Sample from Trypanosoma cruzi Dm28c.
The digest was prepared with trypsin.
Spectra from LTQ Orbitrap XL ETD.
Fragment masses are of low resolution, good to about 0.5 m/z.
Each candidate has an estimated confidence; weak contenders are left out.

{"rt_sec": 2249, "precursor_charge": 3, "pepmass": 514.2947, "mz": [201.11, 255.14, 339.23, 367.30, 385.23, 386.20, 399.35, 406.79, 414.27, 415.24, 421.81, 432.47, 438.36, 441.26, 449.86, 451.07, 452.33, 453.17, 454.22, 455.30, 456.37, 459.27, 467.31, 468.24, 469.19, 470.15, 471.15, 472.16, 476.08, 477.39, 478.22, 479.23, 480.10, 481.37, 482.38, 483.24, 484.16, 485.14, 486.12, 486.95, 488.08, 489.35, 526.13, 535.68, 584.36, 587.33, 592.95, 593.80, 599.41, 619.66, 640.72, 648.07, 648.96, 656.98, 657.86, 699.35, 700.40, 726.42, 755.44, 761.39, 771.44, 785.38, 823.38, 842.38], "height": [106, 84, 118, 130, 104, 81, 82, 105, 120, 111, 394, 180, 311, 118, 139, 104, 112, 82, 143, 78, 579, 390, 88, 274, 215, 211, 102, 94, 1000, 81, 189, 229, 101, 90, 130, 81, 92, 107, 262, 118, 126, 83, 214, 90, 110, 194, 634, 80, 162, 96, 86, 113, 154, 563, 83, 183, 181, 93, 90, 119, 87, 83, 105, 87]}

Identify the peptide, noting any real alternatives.
DLKNVEAAIKPNTK
Chance of being right: 0.99
Other possibilities: none

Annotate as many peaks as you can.
y4+ (459.27), y5+ (587.33), y7+ (771.44), y8+ (842.38), y8++ (421.81), y11++ (592.95), y12++ (656.98), y12+++ (438.36), y13+++ (476.08), b6+ (699.35), y4-H2O+ (441.26), b3-H2O+ (339.23), b4-NH3+ (454.22), a2+ (201.11)

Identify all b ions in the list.
b6.